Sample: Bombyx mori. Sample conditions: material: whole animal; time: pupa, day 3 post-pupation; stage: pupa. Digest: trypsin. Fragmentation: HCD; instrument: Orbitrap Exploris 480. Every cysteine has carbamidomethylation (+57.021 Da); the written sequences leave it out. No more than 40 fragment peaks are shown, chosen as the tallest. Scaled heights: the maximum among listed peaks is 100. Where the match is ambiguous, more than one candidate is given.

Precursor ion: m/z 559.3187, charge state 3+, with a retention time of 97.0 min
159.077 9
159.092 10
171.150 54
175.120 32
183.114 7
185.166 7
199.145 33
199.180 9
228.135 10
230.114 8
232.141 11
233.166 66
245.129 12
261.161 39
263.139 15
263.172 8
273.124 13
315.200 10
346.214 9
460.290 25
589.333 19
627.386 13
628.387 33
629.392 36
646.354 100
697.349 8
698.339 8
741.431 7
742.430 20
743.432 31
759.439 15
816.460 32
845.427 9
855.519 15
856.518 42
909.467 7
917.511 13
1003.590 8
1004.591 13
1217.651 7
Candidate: VVFITGAATGIGESVVR
Est. probability: 0.99
Chemical formula: C75H126N20O23 | Mass error: +2.3 ppm | Intensity explained: 58% | Cleavages seen: 10 of 16 | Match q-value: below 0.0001 | Protein: Alcohol dehydrogenase (A0A8R2LXB5) | Location: 9-25 | Protein's organism: Bombyx mori | Precursor neutral mass: 1674.934 Da
Ions assigned:
m/z 159.077: internal TG
m/z 171.150: a2
m/z 175.120: y1
m/z 199.145: b2
m/z 228.135: internal GIG
m/z 230.114: internal TGA
m/z 233.166: internal FI-CO
m/z 261.161: internal FI
m/z 346.214: b3
m/z 460.290: y4
m/z 589.333: y5
m/z 646.354: y6
m/z 741.431: b8-H2O
m/z 759.439: b8
m/z 816.460: y8
m/z 917.511: b10
m/z 1217.651: y13